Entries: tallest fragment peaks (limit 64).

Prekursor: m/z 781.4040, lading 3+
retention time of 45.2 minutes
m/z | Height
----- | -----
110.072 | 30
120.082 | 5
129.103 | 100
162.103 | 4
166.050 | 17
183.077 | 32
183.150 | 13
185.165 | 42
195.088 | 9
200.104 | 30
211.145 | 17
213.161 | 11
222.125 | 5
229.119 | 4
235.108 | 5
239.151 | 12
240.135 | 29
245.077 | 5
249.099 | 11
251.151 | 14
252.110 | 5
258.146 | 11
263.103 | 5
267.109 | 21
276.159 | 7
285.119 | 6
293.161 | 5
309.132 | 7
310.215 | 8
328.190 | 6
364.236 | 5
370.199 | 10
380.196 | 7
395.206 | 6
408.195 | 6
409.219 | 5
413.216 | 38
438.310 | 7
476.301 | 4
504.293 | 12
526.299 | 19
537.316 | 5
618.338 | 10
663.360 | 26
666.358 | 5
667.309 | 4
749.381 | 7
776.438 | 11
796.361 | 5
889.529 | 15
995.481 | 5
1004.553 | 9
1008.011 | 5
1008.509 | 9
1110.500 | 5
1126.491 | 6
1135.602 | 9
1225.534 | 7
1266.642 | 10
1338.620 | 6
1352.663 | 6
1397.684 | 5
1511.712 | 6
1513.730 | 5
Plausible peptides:
1. AQKPLVGHNMMMDLLHLHEK | confident, 99%
Elemental formula: C102H168N30O27S3
Share of listed intensity explained: 56%
Bond coverage: 13 of 19
Protein match: Poly(A)-specific ribonuclease PNLDC1 (PNLDC1, Q8NA58)
Protein's organism: Homo sapiens
Order taken from the database: A1-Q2, P4-H8, E19-K20
Ions assigned: 276.159 (y(2)); 413.216 (y(3)); 526.299 (y(4)); 663.360 (y(5)); 776.438 (y(6)); 889.529 (y(7)); 1004.553 (y(8)); 1135.602 (y(9)); 1266.642 (y(10)); 1397.684 (y(11)); 1511.712 (y(12)); 1008.011 (y(17) 2+); 200.104 (b(2)); 129.103 (y(1)-H2O); 258.146 (y(2)-H2O); 395.206 (y(3)-H2O); 183.077 (b(2)-NH3); 309.132 (internal-GHN); 310.215 (internal-PLV); 364.236 (internal-LLH); 380.196 (internal-LHE); 438.310 (internal-KPLV); 504.293 (internal-PLVGH); 618.338 (internal-PLVGHN); 110.072 (H immonium); 1008.509 (y(17) 2+ iso1)

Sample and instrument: The sample material stems from Homo sapiens. The proteins underwent trypsin digestion. Spectra were acquired by HCD fragmentation.